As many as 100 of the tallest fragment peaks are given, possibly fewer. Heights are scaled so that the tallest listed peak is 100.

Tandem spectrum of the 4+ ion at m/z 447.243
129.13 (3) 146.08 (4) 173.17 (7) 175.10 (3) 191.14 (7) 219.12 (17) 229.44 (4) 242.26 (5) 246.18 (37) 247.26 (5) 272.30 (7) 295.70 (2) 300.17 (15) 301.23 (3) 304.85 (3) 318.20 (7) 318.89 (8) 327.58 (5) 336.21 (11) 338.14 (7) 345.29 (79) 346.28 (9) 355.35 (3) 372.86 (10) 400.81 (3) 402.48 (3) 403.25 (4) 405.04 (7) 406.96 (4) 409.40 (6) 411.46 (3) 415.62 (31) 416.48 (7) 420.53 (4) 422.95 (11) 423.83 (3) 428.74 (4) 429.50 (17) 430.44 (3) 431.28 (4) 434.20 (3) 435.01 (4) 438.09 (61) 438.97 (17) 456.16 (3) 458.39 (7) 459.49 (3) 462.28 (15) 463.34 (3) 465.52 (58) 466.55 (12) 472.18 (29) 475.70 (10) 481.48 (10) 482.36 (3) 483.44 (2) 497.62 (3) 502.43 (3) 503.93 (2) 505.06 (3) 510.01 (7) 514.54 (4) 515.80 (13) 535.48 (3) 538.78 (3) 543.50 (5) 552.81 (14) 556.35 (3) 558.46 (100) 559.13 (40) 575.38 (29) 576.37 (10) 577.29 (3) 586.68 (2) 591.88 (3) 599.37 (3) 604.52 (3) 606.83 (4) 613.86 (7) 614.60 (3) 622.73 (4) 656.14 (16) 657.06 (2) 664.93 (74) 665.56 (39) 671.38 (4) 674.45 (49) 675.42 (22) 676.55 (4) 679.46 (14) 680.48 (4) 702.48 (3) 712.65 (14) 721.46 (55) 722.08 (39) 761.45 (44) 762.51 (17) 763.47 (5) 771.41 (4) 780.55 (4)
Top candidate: QTDLDGDALWLSKPVK (likely, 75%); else anything else (long shot, 25%)
Observed mass: 1784.943 Da
Interpreted peaks: 558.46 y5, 345.29 b3, 664.93 y12^2, 465.52 b9^2, 721.46 y13^2, 246.18 y2, 429.50 y7^2, 656.14 y12-H2O^2, 712.65 y13-H2O^2, 336.21 y6^2, 481.48 y13^3, 458.39 b4, 459.49 b4 M+1

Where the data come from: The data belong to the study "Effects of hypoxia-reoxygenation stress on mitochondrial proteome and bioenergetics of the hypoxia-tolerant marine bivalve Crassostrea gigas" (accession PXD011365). Sample source (organism): Magallana gigas. Gill mitochondria isolated; total proteins separated by 1D PAGE and in-gel trypsin digested (LTQ Orbitrap Classic), or phosphoproteins enriched with Pro-Q Diamond, short 1D PAGE cleanup, in-gel digestion, StageTips; C18 nanoLC, data-dependent CID MS/MS on LTQ Orbitrap Velos. Sample conditions: material: gill mitochondria. Digest: trypsin. Fragmentation was done with CID. The fragment scans are low resolution (about ±0.5 m/z).